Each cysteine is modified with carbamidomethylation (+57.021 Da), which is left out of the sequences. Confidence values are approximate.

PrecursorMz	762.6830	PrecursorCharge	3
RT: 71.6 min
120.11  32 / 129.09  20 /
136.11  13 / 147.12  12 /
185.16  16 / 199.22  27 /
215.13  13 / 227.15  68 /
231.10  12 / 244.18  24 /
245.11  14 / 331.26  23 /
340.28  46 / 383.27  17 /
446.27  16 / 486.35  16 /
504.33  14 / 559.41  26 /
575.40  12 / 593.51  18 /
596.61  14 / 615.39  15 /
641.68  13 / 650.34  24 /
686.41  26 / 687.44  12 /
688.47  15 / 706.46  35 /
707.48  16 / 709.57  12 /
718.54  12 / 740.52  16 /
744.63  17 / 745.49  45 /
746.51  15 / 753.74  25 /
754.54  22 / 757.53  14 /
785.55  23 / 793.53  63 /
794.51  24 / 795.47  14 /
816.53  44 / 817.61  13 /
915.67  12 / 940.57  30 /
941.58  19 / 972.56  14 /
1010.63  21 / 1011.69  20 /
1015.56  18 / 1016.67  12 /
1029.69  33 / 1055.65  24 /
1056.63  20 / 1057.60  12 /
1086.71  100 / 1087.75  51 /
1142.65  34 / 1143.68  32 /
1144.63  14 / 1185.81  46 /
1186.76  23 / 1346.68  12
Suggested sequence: LDKEEAVDDESDFSFLDSPK
Probability correct: 0.99
Runners-up: none
Elemental formula: C99H148N22O40; Precursor mass error: +2.1 ppm; Explained intensity: 43%; Measured neutral mass: 2285.027 Da; Stretches of unproven order: L1-D2, K3-E4
Annotated peaks:
- imm. F, 120.11
- y1-H2O+, 129.09
- y1+, 147.12
- y2+, 244.18
- y3+, 331.26
- b3-NH3+, 340.28
- y4+, 446.27
- b4+, 486.35
- y5+, 559.41
- b5+, 615.39
- b6+, 686.41
- b6+ iso1, 687.44
- y6-H2O+, 688.47
- y6+, 706.46
- y6+ iso1, 707.48
- a7+, 757.53
- b7+, 785.55
- y7+, 793.53
- y7+ iso1, 794.51
- y8+, 940.57
- y8+ iso1, 941.58
- b9+, 1015.56
- b9+ iso1, 1016.67
- y18++, 1029.69
- y9+, 1055.65
- y9+ iso1, 1056.63
- y10+, 1142.65
- b12+, 1346.68

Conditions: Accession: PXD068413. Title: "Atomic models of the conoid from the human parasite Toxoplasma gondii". The specimen is from Toxoplasma gondii. Protease for the digest: trypsin. Mass spectrometer used: Orbitrap Eclipse. Fragment tolerance: 0.5 m/z.